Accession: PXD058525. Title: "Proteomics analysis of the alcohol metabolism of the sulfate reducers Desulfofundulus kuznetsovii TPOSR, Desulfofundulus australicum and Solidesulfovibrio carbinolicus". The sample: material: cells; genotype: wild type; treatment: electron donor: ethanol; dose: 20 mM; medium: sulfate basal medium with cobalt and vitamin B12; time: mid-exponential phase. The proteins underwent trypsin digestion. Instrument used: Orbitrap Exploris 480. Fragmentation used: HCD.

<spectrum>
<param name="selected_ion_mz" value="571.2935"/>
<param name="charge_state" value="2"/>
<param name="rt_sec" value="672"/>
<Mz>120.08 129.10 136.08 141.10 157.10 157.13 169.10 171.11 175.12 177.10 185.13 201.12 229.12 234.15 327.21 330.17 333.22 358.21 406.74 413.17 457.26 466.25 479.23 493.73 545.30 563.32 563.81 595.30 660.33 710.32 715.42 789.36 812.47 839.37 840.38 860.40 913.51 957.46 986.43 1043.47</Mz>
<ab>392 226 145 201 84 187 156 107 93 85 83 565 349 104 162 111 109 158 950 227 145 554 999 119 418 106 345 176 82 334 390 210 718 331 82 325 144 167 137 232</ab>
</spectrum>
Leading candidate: LAPAEDPDVSK, 0.99
Mods: none
Chemical formula: C49H80N12O19
Calculated mass: 1140.5663 Da
Precursor error: +5.4 ppm
Intensity explained: 30%
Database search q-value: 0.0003
Measured neutral mass: 1140.572 Da
Identified fragments:
ion	m/z
y(1)-H2O	129.10
a(2)	157.13
b(2)	185.13
y(2)	234.15
y(3)	333.22
internal-PAED	413.17
y(9)²⁺	479.23
y(5)	545.30
y(6)	660.33
y(7)	789.36
y(8)	860.40
y(9)	957.46
Further peaks fit a co-eluting peptide: VGFEDEPGHR (2+, m/z 571.77): b(2) 157.10, y(1) 175.12, y(4) 466.25, y(5) 595.30, y(6) 710.32, y(7) 839.37, y(8) 986.43